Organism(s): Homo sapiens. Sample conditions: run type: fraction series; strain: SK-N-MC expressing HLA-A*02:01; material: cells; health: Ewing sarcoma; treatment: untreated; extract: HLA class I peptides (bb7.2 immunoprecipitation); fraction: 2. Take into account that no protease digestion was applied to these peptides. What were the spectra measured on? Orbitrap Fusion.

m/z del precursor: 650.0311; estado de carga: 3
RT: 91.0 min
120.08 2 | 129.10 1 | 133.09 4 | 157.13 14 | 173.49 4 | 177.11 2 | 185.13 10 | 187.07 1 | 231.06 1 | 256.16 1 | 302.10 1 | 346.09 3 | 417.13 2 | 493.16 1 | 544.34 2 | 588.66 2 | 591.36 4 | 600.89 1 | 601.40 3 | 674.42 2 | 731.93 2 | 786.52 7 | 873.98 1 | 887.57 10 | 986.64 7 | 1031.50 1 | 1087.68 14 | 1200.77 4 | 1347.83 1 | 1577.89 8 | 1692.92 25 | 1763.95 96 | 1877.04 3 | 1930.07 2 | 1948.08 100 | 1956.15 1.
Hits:
- ALADDDFLTVTGKTVRLL: almost certain, 99%
Monoisotopic mass: 1947.0677 Da
Intensity explained: 94%
Bond coverage: 12 of 17
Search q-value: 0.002
Protein match: DNA replication licensing factor MCM4 (MCM4, P33991)
Stretches of unproven order: G12-K13, T14-L18
Matched peaks: p at 1948.08, y16 at 1763.95, y15 at 1692.92, a2 at 157.13, y10 at 1087.68, y8 at 887.57, b2 at 185.13, y14 at 1577.89, y7 at 786.52, y9 at 986.64, y11 at 1200.77, y17 at 1877.04, internal-DDD at 346.09, y5 at 601.40, F immonium at 120.08, y10²⁺ at 544.34, internal-ADDD at 417.13, y16³⁺ at 588.66, y13²⁺ at 731.93, y12²⁺ at 674.42, b3 at 256.16, y11²⁺ at 600.89, internal-DD at 231.06, internal-ADD at 302.10, internal-DDDF at 493.16, y12 at 1347.83, internal-AD at 187.07